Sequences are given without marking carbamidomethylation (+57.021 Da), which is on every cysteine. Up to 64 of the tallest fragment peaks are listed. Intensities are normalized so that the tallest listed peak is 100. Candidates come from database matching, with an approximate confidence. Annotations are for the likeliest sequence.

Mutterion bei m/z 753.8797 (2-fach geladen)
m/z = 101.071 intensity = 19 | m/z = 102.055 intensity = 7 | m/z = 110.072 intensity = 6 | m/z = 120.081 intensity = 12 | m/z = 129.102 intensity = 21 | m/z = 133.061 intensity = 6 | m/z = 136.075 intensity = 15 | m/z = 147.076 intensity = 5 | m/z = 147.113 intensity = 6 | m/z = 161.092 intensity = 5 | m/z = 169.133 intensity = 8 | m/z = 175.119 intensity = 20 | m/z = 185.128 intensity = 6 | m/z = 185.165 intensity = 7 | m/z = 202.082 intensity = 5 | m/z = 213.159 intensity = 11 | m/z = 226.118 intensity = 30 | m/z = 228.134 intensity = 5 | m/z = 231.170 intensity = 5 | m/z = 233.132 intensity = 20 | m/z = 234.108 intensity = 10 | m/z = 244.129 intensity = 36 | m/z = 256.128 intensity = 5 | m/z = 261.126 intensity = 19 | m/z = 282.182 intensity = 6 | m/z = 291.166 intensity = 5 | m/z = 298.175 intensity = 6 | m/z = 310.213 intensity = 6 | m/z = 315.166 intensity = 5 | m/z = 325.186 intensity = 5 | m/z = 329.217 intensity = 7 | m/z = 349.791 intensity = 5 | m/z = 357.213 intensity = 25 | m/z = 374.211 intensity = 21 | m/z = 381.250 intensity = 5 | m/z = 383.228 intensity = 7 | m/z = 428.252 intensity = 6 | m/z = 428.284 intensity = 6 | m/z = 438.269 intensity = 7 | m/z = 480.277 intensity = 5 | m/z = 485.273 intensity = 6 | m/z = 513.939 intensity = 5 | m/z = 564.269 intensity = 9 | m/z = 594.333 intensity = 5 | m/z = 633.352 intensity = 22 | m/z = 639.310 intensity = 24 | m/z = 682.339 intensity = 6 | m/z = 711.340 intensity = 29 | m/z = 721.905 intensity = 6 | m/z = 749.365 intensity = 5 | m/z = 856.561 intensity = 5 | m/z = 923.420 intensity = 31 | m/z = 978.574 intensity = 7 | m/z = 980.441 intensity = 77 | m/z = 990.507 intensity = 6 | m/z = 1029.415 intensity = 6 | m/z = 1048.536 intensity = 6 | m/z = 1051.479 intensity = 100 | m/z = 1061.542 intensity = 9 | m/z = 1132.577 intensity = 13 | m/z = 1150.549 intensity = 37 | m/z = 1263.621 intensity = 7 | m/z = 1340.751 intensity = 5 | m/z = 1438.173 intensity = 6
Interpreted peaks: y1 = 175.12; y6 = 564.27; y7 = 711.34; y9 = 923.42; y10 = 980.44; y11 = 1051.48; y12 = 1150.55; y13 = 1263.62; b3 = 244.13; b4 = 357.21; b3-H2O = 226.12; b5-H2O = 438.27; a4 = 329.22; int(VL-CO) = 185.17; int(VL) = 213.16; int(VAG) = 228.13; int(VAGP) = 325.19; imm(F) = 120.08
Call: GSVLVAGPDFGTGSSR, secure, 99%
Mods: none
Calculated mass: 1505.7474 Da
Explained intensity: 54%
Cleavages seen: 8 of 15
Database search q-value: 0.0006
Apparently also in the isolation window: M[Oxidation]LLAAIQTEEVSGK, 2+, precursor 753.40. Ions: y1 = 147.11; b2 = 261.13; y3 = 291.17; b3 = 374.21; y7 = 749.37; y9 = 990.51; y10 = 1061.54; y11 = 1132.58

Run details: Species in the dataset: Homo sapiens and Mycobacterium tuberculosis H37Rv. Peptides were generated by digestion with trypsin. Spectrometer: Q Exactive HF-X.